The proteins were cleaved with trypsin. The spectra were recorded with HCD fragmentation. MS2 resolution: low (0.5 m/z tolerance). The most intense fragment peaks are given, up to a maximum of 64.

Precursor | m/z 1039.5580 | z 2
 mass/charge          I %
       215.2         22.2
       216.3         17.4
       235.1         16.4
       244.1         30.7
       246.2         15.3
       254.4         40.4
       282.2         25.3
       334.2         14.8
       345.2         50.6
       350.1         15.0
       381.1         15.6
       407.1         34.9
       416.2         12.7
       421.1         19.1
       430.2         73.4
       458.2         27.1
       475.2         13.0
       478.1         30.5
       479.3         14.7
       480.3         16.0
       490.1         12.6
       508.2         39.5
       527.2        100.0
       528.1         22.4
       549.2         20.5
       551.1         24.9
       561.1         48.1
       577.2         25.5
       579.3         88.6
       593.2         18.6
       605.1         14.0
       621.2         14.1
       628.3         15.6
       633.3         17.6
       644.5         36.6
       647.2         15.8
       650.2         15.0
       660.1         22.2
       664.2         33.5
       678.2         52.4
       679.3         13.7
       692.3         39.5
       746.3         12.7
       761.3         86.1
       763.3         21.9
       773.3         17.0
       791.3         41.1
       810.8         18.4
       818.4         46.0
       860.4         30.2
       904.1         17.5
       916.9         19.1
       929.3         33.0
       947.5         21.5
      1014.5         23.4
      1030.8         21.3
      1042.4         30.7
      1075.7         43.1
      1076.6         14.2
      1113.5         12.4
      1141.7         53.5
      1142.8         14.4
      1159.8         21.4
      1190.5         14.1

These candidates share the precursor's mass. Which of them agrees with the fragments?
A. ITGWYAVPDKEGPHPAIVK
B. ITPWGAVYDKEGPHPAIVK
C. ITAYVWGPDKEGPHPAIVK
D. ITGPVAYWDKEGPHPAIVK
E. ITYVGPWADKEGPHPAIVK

Option A: ITGWYAVPDKEGPHPAIVK. Matching the b and y ions to the spectrum gives 19 for A, 13 for B, 14 for C, 13 for D and 13 for E.

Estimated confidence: 99%
Fragment assignments: 244.1 = a3 | 246.2 = y2 | 430.2 = y4 | 458.2 = b4 | 527.2 = y5 | 528.1 = y5+i | 593.2 = a5 | 621.2 = b5 | 644.5 = y12(2+) | 664.2 = y6 | 692.3 = b6 | 761.3 = y7 | 763.3 = a7 | 773.3 = b7-H2O | 791.3 = b7 | 810.8 = y15(2+) | 818.4 = y8 | 860.4 = b16(2+) or a8 | 904.1 = y16(2+) | 916.9 = b17(2+) | 947.5 = y9 | 1075.7 = y10 | 1076.6 = y10+i | 1113.5 = b10-H2O | 1190.5 = y11